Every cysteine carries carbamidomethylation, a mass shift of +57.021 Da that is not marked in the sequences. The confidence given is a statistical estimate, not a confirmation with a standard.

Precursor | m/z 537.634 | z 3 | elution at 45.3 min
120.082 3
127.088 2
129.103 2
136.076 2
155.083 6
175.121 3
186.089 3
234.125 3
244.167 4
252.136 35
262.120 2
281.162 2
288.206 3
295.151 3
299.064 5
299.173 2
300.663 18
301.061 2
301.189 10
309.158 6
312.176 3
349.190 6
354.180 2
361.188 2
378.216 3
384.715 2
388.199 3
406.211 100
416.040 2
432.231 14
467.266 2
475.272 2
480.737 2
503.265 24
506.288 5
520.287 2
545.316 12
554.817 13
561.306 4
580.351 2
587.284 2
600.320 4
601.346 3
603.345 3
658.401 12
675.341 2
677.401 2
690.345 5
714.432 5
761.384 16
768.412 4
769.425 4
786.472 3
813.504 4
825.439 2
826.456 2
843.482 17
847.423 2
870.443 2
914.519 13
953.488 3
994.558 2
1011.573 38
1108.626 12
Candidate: PGPPGPPPAGQLIMGPK
Confidence in the match: 0.99
Mods: none | Molecular formula: C74H119N19O19S | Theoretical neutral mass: 1609.8650 Da | Explained intensity: 78% | Bonds covered: 14 of 16 | Neutral mass: 1609.880 Da | Order not fixed by the main ion series: P1-G2, P16-K17
Assignments: a2 127.088, y1-H2O 129.103, b2 155.083, int(GQ) 186.089, b3-H2O 234.125, y2 244.167, b3 252.136, int(GQL) 299.173, y3 301.189, int(GPPG) 309.158, b4 349.190, int(PAGQ) 354.180, a5 378.216, b5-H2O 388.199, b5 406.211, y4 432.231, int(PAGQL) 467.266, a6 475.272, b6 503.265, y10++ 506.288, y5 545.316, y11++ 554.817, int(PAGQLI) 580.351, b7 600.320, y12++ 603.345, y6 658.401, b9 768.412, b10 825.439, y8-NH3 826.456, y8 843.482, y9 914.519, b11 953.488, y10 1011.573, y11 1108.626

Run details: Source species: Homo sapiens. Digestion protease: trypsin. Frag. method: HCD.